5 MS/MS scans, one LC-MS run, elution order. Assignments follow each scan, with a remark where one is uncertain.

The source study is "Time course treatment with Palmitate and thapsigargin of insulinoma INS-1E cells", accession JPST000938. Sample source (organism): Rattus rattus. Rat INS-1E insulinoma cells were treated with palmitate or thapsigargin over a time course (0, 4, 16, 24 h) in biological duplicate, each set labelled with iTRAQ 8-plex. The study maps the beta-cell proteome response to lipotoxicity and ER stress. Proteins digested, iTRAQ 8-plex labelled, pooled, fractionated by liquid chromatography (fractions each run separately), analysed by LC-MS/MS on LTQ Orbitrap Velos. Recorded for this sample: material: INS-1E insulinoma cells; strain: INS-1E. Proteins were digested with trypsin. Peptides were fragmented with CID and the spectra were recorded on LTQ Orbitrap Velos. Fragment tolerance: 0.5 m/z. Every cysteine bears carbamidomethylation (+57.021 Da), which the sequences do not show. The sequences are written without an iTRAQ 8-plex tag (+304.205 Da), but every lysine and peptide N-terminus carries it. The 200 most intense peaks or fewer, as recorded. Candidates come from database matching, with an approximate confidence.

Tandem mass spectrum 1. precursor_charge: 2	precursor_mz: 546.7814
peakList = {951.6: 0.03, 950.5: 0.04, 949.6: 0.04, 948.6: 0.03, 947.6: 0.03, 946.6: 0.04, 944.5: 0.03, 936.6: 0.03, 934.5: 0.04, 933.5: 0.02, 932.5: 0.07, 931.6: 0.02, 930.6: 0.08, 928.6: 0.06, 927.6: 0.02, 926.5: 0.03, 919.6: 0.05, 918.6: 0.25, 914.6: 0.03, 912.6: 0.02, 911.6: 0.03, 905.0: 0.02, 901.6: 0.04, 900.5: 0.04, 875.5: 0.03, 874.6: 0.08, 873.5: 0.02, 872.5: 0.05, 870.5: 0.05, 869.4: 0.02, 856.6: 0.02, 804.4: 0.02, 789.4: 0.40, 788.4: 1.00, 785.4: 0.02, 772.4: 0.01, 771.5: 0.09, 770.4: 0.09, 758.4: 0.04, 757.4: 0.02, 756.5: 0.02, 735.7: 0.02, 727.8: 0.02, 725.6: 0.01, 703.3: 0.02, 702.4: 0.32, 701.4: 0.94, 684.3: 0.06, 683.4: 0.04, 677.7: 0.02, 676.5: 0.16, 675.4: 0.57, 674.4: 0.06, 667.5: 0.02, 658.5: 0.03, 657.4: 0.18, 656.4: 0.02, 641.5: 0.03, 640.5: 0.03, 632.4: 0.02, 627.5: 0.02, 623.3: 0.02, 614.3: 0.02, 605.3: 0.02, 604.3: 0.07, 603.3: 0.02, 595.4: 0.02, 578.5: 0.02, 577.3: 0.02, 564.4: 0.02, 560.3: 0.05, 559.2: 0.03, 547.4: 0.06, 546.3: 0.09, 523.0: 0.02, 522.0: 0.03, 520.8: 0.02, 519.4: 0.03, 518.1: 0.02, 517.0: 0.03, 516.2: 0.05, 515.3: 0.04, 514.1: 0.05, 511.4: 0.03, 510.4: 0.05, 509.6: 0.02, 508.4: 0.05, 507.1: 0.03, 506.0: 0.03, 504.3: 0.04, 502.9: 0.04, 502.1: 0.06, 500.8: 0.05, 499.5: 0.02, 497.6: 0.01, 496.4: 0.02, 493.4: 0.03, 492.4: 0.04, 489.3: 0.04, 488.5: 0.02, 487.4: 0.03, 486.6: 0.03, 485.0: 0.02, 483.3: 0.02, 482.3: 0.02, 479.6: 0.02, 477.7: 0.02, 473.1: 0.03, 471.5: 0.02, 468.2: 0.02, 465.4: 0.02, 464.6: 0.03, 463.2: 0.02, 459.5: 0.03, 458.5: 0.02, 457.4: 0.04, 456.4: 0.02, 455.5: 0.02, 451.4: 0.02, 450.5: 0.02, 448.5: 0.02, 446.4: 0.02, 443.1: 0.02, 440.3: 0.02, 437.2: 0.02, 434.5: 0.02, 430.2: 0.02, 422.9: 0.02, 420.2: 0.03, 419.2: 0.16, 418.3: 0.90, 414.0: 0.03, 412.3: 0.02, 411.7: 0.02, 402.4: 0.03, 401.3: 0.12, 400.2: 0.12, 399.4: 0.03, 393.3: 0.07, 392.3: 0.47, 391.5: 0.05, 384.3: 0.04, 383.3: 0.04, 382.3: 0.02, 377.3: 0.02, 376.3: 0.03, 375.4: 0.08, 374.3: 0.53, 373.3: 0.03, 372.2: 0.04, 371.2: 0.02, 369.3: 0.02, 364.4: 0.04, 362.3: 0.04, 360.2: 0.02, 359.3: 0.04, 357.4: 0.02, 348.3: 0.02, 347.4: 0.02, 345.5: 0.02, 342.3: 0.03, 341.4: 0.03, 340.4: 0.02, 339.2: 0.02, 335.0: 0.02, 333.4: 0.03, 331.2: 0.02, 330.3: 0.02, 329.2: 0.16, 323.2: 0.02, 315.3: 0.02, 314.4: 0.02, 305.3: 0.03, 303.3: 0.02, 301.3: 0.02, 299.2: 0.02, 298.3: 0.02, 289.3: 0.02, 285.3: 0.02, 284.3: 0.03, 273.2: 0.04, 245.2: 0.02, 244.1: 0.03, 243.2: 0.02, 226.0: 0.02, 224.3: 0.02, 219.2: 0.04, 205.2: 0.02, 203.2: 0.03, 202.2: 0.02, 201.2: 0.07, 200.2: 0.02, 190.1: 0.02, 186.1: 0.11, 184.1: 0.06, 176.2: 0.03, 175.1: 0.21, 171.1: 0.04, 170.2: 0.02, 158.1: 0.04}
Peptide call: SPADQDR (65%) or another sequence or form (35%)
Ion assignments: 175.1 y1+, 392.3 b1+, 393.3 b1+ isotope, 400.2 y3-H2O+, 401.3 y3-NH3+, 402.4 y3-NH3+ isotope, 418.3 y3+, 419.2 y3+ isotope, 489.3 b2+, 560.3 b3+, 604.3 y5+, 605.3 y5+ isotope, 657.4 b4-H2O+, 658.5 b4-H2O+ isotope, 675.4 b4+, 676.5 b4+ isotope, 701.4 y6+, 702.4 y6+ isotope, 785.4 b5-H2O+, 900.5 b6-H2O+, 918.6 b6+, 919.6 b6+ isotope

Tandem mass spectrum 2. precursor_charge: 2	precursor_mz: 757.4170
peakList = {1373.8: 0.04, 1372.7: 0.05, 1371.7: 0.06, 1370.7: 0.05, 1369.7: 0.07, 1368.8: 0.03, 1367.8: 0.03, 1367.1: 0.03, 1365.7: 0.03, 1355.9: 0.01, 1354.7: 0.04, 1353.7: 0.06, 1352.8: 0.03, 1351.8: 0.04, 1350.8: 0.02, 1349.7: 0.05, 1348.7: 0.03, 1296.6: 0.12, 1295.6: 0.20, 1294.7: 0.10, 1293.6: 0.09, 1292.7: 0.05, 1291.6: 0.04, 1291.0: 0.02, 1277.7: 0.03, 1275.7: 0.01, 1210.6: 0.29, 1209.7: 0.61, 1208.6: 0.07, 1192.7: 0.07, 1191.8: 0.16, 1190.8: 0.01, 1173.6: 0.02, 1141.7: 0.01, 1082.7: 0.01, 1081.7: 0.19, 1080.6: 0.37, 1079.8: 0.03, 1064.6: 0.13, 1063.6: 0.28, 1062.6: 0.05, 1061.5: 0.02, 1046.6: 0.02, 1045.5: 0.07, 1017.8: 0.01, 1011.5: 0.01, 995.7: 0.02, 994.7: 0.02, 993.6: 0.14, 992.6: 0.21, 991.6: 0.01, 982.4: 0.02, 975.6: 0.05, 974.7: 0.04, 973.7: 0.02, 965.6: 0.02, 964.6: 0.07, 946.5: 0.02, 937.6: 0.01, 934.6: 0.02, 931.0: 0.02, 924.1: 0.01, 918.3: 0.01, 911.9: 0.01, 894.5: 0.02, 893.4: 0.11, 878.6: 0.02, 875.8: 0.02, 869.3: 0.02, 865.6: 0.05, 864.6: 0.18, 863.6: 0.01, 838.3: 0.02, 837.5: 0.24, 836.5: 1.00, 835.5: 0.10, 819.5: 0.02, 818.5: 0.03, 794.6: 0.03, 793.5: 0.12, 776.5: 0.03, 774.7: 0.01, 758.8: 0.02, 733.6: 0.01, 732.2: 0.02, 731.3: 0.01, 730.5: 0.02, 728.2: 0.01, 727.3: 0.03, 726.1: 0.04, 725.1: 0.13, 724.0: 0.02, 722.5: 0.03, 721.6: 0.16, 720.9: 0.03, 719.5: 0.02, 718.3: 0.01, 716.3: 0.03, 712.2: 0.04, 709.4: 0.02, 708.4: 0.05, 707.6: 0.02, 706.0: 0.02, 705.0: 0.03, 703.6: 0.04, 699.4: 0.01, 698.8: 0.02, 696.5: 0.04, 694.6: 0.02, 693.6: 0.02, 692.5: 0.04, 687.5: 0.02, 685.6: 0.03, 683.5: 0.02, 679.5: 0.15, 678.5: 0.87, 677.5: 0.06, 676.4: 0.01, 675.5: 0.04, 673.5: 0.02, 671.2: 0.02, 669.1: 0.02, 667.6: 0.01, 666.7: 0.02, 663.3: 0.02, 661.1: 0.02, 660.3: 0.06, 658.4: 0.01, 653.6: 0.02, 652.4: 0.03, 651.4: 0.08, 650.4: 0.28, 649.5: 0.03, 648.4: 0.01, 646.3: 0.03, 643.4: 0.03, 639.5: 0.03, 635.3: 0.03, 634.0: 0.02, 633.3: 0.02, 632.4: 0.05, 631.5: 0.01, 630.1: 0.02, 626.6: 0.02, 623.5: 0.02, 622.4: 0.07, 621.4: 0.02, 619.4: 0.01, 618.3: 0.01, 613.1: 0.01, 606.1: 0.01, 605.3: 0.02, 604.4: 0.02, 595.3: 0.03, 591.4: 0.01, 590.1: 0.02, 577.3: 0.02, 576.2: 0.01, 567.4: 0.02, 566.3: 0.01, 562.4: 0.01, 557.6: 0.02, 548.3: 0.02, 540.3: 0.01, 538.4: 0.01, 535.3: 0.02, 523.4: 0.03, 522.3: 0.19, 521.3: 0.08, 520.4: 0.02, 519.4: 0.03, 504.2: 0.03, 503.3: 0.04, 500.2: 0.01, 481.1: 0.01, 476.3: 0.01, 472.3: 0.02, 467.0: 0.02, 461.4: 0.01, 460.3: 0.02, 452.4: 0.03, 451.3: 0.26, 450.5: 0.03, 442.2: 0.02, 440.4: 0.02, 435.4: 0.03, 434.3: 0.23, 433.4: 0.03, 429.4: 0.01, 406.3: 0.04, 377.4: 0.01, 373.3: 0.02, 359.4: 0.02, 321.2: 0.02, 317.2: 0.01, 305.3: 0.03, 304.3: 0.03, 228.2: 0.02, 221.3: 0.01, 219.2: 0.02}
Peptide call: QFVNTVATSSR (75%) or another sequence or form (25%)
Ion assignments: 433.4 b1+, 521.3 y5+, 679.5 b3+, 721.6 y7+, 722.5 y7+ isotope, 776.5 b4-NH3+, 793.5 b4+, 794.6 b4+ isotope, 818.5 y8-NH3+, 819.5 y8-NH3+ isotope, 835.5 y8+, 934.6 y9+, 975.6 b6-H2O+, 1063.6 y10-H2O+, 1081.7 y10+, 1082.7 y10+ isotope

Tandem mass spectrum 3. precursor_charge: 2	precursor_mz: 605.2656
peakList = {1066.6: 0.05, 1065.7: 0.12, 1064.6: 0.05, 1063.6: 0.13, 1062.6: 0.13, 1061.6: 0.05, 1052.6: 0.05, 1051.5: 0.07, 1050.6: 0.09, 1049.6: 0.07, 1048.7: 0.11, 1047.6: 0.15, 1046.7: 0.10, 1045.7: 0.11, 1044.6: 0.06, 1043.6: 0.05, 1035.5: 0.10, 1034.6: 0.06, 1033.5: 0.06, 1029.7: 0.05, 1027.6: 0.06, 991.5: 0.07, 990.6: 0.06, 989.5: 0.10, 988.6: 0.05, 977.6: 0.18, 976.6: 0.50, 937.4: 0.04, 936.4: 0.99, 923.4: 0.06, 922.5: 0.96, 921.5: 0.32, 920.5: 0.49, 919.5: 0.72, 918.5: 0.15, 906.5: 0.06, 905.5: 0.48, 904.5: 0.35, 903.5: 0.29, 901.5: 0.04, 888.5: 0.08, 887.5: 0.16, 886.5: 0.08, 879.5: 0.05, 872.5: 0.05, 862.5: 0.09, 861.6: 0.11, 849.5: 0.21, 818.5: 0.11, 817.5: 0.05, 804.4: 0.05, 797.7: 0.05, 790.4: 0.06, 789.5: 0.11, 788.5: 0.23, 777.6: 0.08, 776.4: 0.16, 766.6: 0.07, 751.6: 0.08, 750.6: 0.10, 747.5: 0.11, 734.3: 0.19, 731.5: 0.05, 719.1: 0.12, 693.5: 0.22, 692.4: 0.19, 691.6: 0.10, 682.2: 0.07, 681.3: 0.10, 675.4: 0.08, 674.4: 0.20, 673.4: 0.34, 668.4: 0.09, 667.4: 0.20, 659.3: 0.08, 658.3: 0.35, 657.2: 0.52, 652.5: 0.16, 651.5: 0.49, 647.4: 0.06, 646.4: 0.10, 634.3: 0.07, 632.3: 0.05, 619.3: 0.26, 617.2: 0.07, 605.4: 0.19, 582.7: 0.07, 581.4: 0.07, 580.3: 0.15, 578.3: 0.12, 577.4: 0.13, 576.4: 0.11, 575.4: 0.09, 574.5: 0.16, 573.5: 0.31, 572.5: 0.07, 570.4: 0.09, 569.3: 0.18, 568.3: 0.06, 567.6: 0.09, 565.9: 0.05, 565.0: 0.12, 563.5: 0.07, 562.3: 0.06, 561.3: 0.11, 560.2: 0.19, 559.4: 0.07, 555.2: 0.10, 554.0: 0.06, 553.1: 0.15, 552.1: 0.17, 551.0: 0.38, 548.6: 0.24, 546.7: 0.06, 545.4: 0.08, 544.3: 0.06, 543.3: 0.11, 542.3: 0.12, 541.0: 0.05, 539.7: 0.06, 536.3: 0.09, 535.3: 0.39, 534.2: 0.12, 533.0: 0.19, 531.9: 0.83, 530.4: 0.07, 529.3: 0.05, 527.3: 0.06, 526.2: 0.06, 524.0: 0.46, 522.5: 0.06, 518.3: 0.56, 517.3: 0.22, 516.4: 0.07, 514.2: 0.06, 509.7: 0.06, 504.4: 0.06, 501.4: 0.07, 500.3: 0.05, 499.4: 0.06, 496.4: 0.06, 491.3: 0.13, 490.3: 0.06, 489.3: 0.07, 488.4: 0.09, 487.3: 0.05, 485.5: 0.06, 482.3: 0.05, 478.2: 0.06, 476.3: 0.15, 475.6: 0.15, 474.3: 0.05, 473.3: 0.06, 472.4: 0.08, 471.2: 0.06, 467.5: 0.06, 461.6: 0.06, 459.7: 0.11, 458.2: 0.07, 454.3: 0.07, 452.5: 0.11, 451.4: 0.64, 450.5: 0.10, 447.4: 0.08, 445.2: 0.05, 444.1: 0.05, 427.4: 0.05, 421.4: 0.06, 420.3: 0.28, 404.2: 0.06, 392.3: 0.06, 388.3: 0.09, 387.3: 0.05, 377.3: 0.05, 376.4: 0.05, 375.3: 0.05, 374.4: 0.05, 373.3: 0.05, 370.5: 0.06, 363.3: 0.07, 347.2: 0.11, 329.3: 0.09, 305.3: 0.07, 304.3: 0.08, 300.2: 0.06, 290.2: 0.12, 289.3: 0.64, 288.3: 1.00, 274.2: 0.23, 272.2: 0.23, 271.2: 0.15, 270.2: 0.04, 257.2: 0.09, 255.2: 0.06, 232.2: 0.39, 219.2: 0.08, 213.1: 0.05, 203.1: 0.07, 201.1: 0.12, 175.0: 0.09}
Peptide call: unidentified

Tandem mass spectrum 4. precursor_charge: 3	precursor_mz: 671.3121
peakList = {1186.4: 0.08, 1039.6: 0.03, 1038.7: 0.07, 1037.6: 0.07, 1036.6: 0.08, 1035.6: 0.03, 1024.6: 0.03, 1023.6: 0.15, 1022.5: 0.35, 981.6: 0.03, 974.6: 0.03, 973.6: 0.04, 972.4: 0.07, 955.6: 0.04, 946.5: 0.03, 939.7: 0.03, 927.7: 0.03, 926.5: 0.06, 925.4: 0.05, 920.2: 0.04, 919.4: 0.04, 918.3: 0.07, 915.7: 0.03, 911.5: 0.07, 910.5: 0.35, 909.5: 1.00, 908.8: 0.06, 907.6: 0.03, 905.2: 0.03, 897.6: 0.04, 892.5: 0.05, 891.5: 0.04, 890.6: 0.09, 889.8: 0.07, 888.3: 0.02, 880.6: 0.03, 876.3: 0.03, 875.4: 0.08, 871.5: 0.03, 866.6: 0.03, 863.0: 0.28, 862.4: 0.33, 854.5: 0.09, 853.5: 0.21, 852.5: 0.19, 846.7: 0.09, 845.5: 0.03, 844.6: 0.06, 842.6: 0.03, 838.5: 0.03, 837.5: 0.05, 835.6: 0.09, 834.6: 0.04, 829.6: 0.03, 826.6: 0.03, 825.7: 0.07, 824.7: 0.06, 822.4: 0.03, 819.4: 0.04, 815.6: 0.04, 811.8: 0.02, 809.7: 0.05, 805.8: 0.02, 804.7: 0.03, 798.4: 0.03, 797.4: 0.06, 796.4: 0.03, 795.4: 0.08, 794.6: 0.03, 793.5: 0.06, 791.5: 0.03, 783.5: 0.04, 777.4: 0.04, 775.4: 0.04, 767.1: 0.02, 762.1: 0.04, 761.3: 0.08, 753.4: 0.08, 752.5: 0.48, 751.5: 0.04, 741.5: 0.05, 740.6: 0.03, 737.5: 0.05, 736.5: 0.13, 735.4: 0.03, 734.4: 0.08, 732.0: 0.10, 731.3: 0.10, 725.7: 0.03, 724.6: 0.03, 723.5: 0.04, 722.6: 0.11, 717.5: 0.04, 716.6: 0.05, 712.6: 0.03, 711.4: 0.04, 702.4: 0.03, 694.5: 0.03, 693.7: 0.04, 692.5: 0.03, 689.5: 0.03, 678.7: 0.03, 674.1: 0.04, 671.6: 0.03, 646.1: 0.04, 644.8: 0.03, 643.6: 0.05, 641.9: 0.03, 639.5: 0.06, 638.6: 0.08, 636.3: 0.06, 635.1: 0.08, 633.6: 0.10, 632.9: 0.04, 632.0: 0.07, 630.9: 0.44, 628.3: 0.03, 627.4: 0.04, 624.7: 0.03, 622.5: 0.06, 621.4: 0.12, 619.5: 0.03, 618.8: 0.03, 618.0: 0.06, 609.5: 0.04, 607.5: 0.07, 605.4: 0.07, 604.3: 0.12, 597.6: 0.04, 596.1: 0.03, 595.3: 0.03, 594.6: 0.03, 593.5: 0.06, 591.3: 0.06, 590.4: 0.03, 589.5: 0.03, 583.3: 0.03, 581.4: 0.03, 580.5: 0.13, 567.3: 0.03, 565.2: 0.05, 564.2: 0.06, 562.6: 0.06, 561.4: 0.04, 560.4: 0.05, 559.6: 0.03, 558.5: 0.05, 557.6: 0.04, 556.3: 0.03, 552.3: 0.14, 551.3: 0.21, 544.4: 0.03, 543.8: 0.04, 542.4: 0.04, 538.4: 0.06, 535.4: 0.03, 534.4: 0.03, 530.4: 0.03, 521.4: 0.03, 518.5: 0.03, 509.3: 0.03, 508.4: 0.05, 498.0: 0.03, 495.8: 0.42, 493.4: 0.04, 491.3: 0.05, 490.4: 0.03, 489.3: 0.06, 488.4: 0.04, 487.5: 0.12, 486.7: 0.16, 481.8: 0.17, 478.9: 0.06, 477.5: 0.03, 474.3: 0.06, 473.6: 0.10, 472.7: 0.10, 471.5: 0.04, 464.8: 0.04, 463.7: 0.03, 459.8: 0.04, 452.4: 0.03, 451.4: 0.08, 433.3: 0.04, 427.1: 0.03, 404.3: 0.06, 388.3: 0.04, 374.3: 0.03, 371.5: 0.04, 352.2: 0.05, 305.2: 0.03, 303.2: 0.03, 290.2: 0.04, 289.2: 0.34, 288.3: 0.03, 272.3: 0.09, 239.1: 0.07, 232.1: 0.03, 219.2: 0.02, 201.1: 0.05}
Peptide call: unassigned

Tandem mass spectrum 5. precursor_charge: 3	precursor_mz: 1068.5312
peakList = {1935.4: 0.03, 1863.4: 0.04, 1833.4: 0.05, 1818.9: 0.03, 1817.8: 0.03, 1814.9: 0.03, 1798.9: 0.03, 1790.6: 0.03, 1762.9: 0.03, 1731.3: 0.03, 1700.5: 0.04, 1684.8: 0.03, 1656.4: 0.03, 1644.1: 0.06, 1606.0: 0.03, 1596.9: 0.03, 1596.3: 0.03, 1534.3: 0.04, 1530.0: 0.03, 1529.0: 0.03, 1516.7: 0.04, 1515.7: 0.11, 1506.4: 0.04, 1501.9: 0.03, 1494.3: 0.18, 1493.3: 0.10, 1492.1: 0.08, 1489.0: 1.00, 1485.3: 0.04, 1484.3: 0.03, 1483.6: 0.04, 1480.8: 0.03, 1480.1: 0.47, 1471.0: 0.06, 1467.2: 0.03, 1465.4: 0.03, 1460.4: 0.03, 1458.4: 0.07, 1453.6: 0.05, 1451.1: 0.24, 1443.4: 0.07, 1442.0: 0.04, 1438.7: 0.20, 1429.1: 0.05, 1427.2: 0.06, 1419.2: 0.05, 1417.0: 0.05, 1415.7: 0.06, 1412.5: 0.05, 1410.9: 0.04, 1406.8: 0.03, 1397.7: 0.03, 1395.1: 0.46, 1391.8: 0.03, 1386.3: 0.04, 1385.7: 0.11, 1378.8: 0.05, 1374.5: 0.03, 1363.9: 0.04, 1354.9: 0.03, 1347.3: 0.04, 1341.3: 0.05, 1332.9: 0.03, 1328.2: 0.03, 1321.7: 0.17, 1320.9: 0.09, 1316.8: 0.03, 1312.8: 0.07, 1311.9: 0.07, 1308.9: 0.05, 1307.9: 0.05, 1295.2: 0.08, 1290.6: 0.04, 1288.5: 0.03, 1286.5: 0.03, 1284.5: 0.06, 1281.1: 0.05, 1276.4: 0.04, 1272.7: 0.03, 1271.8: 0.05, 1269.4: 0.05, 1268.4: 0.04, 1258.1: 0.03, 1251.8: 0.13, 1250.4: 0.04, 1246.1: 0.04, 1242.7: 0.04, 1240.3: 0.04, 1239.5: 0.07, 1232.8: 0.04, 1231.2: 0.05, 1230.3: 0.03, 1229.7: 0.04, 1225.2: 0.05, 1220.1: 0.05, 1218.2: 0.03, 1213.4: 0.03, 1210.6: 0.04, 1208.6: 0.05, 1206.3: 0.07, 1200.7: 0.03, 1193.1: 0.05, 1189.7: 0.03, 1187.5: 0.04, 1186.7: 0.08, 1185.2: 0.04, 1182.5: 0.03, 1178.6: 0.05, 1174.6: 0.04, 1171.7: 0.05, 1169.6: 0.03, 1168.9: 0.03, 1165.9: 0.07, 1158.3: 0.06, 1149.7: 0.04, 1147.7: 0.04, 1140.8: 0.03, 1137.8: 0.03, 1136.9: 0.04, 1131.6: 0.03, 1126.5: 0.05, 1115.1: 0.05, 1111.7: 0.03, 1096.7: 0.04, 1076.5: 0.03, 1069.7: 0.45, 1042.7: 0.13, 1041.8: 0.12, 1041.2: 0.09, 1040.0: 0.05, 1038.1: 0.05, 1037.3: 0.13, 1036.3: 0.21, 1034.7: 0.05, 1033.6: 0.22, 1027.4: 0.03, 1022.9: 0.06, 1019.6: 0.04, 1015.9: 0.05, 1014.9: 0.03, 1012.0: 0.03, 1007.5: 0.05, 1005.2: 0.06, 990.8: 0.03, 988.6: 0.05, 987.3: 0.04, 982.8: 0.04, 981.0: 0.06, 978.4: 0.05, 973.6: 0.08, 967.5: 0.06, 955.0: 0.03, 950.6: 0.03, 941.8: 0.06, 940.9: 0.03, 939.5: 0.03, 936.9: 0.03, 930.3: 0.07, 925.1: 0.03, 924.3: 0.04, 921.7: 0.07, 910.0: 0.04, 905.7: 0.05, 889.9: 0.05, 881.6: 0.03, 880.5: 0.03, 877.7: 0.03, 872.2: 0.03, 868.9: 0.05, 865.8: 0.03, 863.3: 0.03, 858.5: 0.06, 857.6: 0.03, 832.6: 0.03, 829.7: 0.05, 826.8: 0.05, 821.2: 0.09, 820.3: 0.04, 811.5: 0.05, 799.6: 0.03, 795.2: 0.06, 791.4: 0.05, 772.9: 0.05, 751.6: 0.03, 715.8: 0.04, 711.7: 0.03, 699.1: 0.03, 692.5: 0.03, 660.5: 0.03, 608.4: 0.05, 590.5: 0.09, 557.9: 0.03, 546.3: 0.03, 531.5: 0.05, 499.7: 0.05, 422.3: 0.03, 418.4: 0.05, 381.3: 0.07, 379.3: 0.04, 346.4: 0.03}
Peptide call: not identified